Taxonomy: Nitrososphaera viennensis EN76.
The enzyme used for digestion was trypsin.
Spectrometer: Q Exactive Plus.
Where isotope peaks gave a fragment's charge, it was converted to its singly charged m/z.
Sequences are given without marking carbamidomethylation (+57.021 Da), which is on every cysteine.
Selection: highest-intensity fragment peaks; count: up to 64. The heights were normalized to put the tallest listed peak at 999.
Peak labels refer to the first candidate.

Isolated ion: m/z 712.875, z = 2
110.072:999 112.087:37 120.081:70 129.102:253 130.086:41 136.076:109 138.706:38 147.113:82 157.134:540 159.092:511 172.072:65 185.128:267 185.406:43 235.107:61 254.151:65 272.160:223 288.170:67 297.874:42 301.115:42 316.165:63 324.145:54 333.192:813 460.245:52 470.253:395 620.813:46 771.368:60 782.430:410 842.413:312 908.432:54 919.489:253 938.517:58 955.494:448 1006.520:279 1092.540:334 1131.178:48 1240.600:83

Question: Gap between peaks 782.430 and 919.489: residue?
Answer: The residue matching the gap of 137.059 is histidine (H), residue mass 137.059.

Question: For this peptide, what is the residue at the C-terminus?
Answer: K (lysine).

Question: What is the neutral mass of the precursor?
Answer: Neutral mass = 2 × (m/z − 1.00728) = 1423.735 Da.

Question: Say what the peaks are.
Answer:
y1: 147.113
y2: 333.192
y3: 470.253
y7: 782.430
y8: 919.489
y8++: 460.245
y9: 1006.520
y11: 1240.600
y11++: 620.813
b2: 185.128
b3: 272.160
b8: 771.368
b9: 842.413
b10: 955.494
b11: 1092.540
y1-H2O: 129.102
y1-NH3: 130.086
y2-NH3: 316.165
b3-H2O: 254.151
a2: 157.134
int SF: 235.107
int HW: 324.145
Imm-H: 110.072
Imm-F: 120.081
Imm-W: 159.092

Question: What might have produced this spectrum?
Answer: ALSFSHGAAIHWK, probability 0.99

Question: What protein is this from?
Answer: Ketol-acid reductoisomerase (NADP(+)) (ilvC, A0A060HPS6), residues 104 to 116.